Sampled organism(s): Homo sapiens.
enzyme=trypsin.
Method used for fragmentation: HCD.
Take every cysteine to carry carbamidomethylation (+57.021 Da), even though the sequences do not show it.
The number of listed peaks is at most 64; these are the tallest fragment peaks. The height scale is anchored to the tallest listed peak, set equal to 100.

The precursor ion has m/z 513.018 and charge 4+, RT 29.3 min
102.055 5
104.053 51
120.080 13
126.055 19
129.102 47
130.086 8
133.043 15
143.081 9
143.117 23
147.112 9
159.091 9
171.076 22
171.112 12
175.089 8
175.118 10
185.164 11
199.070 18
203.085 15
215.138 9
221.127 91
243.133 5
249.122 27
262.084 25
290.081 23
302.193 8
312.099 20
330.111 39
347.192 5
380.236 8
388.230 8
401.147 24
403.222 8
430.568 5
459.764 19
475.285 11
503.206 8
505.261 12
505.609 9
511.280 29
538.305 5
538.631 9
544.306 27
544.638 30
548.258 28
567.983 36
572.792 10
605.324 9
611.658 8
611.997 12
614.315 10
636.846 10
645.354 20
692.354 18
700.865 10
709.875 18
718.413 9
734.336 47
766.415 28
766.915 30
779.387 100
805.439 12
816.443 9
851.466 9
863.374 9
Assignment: ESMAVLEKQDISDKKAEK
Estimated confidence: 0.99
PTMs: none; Protein match: Calcium-binding protein 39 (CAB39, Q9Y376); Observed mass: 2048.043 Da; Order not fixed by the main ion series: E1-S2, K8-D10, A16-E17
Assigned peaks:
102.055 5 a1
104.053 51 imm(M)
120.080 13 none
126.055 19 none
129.102 47 y1-H2O
130.086 8 y1-NH3
133.043 15 none
143.081 9 none
143.117 23 AV-CO internal
147.112 9 y1
159.091 9 none
171.076 22 none
171.112 12 AV internal
175.089 8 MA-CO internal
175.118 10 none
185.164 11 none
199.070 18 b2-H2O
203.085 15 MA internal
215.138 9 LE-CO internal
221.127 91 none
243.133 5 LE internal
249.122 27 none
262.084 25 none
290.081 23 none
302.193 8 y5(2+)
312.099 20 none
330.111 39 b3-H2O
347.192 5 y3
380.236 8 none
388.230 8 none
401.147 24 b4-H2O
403.222 8 y7(2+)
430.568 5 y11(3+)
459.764 19 y8(2+)
475.285 11 y4
503.206 8 none
505.261 12 none
505.609 9 none
511.280 29 y13(3+)
538.305 5 none
538.631 9 none
544.306 27 y14(3+)
544.638 30 y14(3+) iso1
548.258 28 none
567.983 36 y15(3+)
572.792 10 y10-NH3(2+)
605.324 9 none
611.658 8 y16(3+)
611.997 12 y16(3+) iso1
614.315 10 none
636.846 10 y11-NH3(2+)
645.354 20 y11(2+)
692.354 18 none
700.865 10 y12-H2O(2+)
709.875 18 y12(2+)
718.413 9 y6
734.336 47 none
766.415 28 y13(2+)
766.915 30 y13(2+) iso1
779.387 100 none
805.439 12 y7
816.443 9 none
851.466 9 y15(2+)
863.374 9 none